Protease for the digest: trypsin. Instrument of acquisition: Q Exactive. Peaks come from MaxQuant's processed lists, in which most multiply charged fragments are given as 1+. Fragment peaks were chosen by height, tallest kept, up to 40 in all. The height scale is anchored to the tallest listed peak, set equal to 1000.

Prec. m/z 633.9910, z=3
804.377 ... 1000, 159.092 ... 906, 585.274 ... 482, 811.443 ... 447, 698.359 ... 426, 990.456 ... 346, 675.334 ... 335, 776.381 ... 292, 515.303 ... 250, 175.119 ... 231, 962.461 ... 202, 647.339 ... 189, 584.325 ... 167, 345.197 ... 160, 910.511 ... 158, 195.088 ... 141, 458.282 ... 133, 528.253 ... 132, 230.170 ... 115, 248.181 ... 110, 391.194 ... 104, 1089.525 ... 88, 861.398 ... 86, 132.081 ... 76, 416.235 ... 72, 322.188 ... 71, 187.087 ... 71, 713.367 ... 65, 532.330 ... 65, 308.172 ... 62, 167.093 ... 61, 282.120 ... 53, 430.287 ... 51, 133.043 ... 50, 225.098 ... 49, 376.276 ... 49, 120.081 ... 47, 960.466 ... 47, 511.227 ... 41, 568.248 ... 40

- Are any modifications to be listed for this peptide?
  The answer is yes: a TMT 6/10/11-plex tag on the N-terminus and carbamidomethylation on C4.

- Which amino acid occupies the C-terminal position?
  Arginine (R).

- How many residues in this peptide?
  14 residues in total.

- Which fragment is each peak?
  - b5, 804.377
- imm. W, 159.092
- y5, 585.274
- y7, 811.443
- y6, 698.359
- b6, 990.456
- b4, 675.334
- a5, 776.381
- b3, 515.303
- y1, 175.119
- a6, 962.461
- a4, 647.339
- b1, 345.197
- y8, 910.511
- GH internal, 195.088
- b2, 458.282
- y4, 528.253
- whole tag, 230.170
- y3, 391.194
- b7, 1089.525
- LGH internal, 308.172
- GH-CO internal, 167.093
- GHS internal, 282.120
- a2, 430.287
- imm. C(cam), 133.043
- HS internal, 225.098
- y4-NH3, 511.227
- y5-NH3, 568.248

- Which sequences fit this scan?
  [TMT6plex]-DLGC[Carbamidomethyl]EWVILGHSER
Confidence: very high

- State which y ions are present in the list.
  y1, y3, y4, y5, y6, y7 and y8.

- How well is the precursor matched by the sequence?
  That is an error of 0.0 ppm, since the calculated m/z is 633.9910.

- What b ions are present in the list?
  b1, b2, b3, b4, b5, b6 and b7.